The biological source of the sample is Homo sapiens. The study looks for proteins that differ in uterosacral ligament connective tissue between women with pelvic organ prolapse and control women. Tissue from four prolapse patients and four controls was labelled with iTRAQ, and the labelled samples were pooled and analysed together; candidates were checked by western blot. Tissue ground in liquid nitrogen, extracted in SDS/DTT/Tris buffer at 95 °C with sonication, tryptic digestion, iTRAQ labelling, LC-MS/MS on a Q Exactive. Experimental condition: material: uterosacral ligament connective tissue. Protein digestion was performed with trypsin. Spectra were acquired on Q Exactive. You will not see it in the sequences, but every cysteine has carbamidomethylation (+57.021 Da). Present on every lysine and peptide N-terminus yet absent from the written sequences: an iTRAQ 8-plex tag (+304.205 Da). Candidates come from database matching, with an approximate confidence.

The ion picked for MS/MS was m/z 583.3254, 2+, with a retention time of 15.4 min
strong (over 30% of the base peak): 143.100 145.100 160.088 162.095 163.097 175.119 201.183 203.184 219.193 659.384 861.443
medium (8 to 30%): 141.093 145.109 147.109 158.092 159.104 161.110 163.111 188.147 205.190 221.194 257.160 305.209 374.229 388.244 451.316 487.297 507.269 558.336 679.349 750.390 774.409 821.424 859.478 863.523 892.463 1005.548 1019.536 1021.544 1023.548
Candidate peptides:
1. SDTAAAAVR - 99%
Calculated mass: 1164.6406 Da | Precursor mass error: -3.7 ppm | Matched intensity: 31% | Bonds covered: 8 of 8 | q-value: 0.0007 | From protein: Ubiquitin-like modifier-activating enzyme 1 (UBA1, P22314) | Protein positions: 529-537 | Organism: Homo sapiens | Observed mass: 1164.636 Da | Residues whose order the peaks leave open: none
Peak identities: [(175.12, "y1"), (659.38, "y7"), (507.27, "b2"), (750.39, "b5"), (821.42, "b6"), (679.35, "b4"), (774.41, "y8"), (158.09, "y1-NH3"), (558.34, "y6"), (892.46, "b7"), (305.21, "tag ion"), (257.16, "y2-NH3"), (487.30, "y5")]